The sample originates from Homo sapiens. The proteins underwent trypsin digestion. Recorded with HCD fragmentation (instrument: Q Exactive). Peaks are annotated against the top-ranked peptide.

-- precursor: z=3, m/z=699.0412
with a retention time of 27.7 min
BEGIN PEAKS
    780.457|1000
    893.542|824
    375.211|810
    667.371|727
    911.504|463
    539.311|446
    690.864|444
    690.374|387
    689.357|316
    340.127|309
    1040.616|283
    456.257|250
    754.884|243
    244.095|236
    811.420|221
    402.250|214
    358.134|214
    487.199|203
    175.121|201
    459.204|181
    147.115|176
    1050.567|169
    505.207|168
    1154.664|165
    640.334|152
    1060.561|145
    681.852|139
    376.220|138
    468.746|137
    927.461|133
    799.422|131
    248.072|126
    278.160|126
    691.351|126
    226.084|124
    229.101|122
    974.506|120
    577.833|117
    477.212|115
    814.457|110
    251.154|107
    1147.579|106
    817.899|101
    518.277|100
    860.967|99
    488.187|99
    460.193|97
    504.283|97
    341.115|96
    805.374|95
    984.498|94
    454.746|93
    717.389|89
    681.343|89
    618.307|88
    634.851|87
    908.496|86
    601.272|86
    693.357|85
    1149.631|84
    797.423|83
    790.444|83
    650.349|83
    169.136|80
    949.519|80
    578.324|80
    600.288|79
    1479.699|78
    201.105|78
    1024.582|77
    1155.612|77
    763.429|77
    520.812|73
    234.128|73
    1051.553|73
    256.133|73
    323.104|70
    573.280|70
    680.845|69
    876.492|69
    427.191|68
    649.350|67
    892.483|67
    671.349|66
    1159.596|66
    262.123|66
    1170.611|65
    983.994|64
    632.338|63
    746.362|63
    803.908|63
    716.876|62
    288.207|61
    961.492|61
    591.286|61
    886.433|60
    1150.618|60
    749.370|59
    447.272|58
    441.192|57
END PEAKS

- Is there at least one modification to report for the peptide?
  No, none.

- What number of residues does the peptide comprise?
  A total of 17 residues.

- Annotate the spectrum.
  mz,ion
147.115,y_1
278.160,y_2
375.211,y_3
961.492,y_8
1060.561,y_9
717.389,y_12++
927.461,y_15++
983.994,y_16++
799.422,b_6
468.746,b_7++
518.277,b_8++
689.357,b_11++
754.884,b_12++
811.420,b_13++
860.967,b_14++
640.334,y_11-NH3++
680.845,b_11-NH3++
746.362,b_12-NH3++
693.357,prec-NH3+++
681.343,b_11-NH3++ isotope
984.498,y_16++ isotope

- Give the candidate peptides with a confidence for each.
  KLYEQHHVVQDMLVPMK
Certainty: almost certain
Not ruled out: -

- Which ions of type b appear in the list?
  b6, b7, b8, b11, b12, b13 and b14.

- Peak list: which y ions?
  y1, y2, y3, y8, y9, y12, y15 and y16.

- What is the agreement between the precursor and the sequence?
  Error in ppm: +12.6 (calculated m/z 699.0324).